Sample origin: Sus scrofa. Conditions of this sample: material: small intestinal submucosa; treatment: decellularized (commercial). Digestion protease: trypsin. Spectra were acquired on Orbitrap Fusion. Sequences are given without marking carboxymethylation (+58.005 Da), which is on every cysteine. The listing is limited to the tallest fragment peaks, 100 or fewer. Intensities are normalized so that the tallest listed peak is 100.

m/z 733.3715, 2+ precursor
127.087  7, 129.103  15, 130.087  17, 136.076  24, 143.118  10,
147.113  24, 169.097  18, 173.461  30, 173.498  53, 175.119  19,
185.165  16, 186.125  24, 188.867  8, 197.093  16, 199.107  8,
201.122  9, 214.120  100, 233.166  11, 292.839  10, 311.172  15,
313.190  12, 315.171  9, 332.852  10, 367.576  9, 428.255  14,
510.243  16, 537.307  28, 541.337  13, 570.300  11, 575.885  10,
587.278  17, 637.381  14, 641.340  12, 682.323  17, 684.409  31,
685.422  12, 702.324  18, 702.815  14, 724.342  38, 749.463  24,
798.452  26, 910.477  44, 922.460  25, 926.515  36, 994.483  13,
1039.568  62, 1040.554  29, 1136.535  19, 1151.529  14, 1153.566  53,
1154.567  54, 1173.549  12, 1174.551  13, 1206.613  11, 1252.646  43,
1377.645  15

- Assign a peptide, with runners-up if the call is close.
  VNVNECLVQYVK [0.99]

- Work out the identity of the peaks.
  214.120: b2 | 1154.567: y9 iso1 | 1153.566: y9 | 910.477: y7 | 1252.646: y10 | 537.307: y4 | 749.463: y6 | 136.076: Y immonium | 147.113: y1 | 186.125: a2 | 1136.535: y9-NH3 | 130.087: y1-NH3 | 197.093: b2-NH3 | 129.103: y1-H2O | 313.190: b3

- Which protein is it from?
  Amine oxidase [flavin-containing] A (MAOA, Q6Q2J0), residues 91 to 102 (shared; other genes: 24).

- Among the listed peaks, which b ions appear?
  b2 and b3.

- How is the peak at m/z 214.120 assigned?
  m/z 214.120 is due to b2, that is, the first 2 residues (VN), charge 1+.

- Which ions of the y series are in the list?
  y1, y4, y6, y7, y9 and y10.